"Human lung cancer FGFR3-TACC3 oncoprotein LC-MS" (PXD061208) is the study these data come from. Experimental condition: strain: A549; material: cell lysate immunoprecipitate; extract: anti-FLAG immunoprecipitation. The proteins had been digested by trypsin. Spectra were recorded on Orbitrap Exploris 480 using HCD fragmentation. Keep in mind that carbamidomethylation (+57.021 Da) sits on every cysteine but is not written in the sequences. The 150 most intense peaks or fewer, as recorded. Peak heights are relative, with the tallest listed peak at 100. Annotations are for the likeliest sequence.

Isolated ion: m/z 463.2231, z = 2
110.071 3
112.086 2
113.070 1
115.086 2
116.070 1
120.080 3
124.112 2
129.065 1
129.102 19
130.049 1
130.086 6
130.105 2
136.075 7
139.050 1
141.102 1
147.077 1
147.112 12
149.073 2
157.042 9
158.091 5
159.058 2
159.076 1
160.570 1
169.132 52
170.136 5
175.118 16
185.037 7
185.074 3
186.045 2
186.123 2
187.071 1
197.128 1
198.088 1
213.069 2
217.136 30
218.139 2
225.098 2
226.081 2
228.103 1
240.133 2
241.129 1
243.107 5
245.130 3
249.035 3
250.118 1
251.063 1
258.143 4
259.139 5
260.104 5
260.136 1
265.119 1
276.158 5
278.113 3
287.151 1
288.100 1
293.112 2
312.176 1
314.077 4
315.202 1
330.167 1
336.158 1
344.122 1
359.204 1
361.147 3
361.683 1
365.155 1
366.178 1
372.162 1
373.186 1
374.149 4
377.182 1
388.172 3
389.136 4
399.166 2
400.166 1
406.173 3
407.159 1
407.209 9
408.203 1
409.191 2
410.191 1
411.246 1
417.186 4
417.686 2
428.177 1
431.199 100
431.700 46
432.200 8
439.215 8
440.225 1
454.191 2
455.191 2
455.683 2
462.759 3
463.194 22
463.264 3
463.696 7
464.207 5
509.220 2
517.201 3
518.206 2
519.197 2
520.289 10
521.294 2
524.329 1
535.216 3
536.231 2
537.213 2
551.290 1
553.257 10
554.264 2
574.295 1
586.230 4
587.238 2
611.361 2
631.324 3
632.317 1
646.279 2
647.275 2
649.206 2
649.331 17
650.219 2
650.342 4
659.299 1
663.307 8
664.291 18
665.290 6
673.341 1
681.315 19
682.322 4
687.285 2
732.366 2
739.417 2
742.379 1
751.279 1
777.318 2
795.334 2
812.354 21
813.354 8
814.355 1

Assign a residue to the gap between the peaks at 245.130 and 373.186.
Between the peaks lies a gap of 128.056, matching glutamine (Q), for which the residue mass is 128.059.

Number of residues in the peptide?
Its length is 7 residues.

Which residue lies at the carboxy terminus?
Lysine (K).

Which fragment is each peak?
217.136 = a2; 812.354 = y6; 681.315 = y5; 129.102 = y1-H2O; 664.291 = y5-NH3; 147.112 = y1; 553.257 = y4; 663.307 = y5-H2O; 813.354 = y6 iso1; 439.215 = y3; 136.075 = imm(Y); 665.290 = y5-NH3 iso1; 130.086 = y1-NH3; 258.143 = y2-H2O; 682.322 = y5 iso1; 374.149 = int. MQN; 245.130 = b2; 554.264 = y4 iso1; 218.139 = a2 iso1; 536.231 = y4-NH3; 795.334 = y6-NH3; 130.105 = y1-H2O iso1; 814.355 = y6 iso2; 373.186 = b3

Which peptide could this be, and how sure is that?
- LMQNYEK	99%

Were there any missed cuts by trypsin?
Missed cleavages: none.

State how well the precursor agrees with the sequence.
theoretical_mz=463.2260; error=-6.3 ppm.

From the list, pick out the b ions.
b2 and b3.

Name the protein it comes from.
Probable ATP-dependent RNA helicase DDX10 (DDX10, Q13206), residues 56 to 62.